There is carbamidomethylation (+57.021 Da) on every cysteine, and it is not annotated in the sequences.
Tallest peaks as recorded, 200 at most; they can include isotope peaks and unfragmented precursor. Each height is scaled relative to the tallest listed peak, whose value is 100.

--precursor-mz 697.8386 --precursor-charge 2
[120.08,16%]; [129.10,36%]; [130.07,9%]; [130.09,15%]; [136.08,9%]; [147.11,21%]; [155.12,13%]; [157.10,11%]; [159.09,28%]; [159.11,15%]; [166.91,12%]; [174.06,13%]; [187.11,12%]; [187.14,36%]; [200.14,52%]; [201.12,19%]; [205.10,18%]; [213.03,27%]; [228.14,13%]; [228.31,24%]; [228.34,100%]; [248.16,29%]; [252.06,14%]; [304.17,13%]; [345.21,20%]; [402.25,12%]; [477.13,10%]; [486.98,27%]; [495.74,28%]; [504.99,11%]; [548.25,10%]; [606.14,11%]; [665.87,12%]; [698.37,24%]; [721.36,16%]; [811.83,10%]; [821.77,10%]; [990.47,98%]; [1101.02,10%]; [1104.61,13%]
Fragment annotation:
Imm-F 120.08
b2 205.10
b3 304.17
y3 402.25
y9++ 495.74
y6 721.36
y9 990.47
Sequence: FGVTPGDFGDQVR
Assignment confidence: very likely, 90%
Modifications: none | Elemental formula: C62H91N17O20 | Theoretical neutral mass: 1393.6626 Da | Mass error: +0.0 ppm | Share of listed intensity explained: 23% | Bond coverage: 5 of 12 | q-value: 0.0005 | From protein: D-methionine-binding lipoprotein metQ (metQ, A0AAX2J3B4) | Position in protein: 48-60 | Organism: Kingella kingae | Measured neutral mass: 1393.663 Da | Order taken from the database: F1-G2, P5-D7, F8-D10, Q11-R13

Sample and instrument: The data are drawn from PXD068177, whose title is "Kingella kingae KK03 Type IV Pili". Sample origin: Kingella kingae PYKK081. Experimental condition: strain: KK03; genotype: wild type; material: purified type IV pili; medium: chocolate agar. Proteins were subjected to digestion with trypsin. Measured on Orbitrap Exploris 480.